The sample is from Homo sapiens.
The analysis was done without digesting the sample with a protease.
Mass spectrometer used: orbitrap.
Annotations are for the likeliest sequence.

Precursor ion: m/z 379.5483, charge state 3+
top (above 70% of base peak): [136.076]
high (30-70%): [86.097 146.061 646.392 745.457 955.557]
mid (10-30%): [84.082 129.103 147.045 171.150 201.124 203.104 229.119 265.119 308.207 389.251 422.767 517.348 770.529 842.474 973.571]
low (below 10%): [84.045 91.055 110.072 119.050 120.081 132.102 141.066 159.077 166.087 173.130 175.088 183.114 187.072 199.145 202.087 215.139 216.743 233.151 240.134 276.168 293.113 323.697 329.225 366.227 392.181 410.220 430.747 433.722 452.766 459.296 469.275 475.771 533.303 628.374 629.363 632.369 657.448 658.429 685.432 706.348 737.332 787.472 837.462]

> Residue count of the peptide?
Peptide length = 9 residues.

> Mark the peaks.
  132.10 y1 +I
  389.25 y3 +TR
  517.35 y4 +K
  646.39 y5 +E
  323.70 y5^2+
  745.46 y6 +V
  422.77 y7^2+ +V
  973.57 y8 +E
  293.11 b2 +YE
  392.18 b3 +V
  628.37 y5-H2O
  629.36 y5-NH3
  955.56 y8-H2O
  265.12 a2
  171.15 internal VV-CO
  199.15 internal VV
  201.12 internal EV-CO
  229.12 internal EV
  84.05 imm. E-H2O
  84.08 imm. K-NH3
  86.10 imm. L/I
  136.08 imm. Y

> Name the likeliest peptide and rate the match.
YEVVEKTRI (99%)